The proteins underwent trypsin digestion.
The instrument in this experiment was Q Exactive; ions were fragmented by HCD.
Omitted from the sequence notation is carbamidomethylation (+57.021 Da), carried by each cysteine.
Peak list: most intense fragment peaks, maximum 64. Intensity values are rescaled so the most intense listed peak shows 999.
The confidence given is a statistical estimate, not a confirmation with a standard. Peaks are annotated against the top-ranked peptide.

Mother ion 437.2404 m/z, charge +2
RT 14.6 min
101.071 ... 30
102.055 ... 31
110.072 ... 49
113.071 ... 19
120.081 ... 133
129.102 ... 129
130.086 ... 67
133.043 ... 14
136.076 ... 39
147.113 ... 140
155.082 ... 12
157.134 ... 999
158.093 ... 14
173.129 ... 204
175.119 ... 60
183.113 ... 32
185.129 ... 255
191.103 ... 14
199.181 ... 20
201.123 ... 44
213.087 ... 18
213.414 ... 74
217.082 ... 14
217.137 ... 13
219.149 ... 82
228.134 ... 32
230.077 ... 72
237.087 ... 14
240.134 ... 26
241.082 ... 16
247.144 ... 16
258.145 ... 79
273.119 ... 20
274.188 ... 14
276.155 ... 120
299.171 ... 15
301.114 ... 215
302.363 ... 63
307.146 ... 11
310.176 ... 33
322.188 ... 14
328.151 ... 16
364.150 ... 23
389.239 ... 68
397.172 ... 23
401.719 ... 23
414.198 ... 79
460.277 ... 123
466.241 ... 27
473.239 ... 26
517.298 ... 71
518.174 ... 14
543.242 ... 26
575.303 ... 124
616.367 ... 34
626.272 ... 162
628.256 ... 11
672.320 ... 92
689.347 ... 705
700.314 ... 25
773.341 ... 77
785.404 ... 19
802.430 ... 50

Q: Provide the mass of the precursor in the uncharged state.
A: Applying (m/z − 1.00728) × 2 yields 872.466 Da.

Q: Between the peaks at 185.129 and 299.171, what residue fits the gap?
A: The match is asparagine (N): gap 114.042, residue mass 114.043.

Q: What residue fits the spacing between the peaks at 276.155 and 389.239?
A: That is a gap of 113.084, so it matches leucine or isoleucine (L/I) (residue mass 113.084).

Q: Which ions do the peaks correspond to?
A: [(157.134, "a2"), (689.347, "y6"), (185.129, "b2"), (301.114, "internal NDA"), (147.113, "y1"), (129.102, "y1-H2O"), (575.303, "y5"), (460.277, "y4"), (276.155, "y2"), (672.320, "y6-NH3"), (414.198, "b4"), (258.145, "y2-H2O"), (230.077, "internal ND"), (389.239, "y3"), (130.086, "y1-NH3"), (802.430, "y7"), (228.134, "internal LN"), (102.055, "imm. E"), (401.719, "y7(2+)"), (397.172, "b4-NH3"), (785.404, "y7-NH3"), (299.171, "b3")]

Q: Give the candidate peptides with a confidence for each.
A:
  ALNDAIEK, probability 0.99

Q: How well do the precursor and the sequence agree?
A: m/z calculated: 437.2374. Resulting error: +6.7 ppm.

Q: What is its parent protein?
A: Dot/Icm secretion system protein IcmQ (icmQ, A0A2S6F5U3), residues 24 to 31.

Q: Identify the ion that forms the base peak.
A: At m/z 157.134 the ion is a2, which denotes the first 2 residues (AL), charge 1+, minus CO.

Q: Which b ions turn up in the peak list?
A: b2, b3 and b4.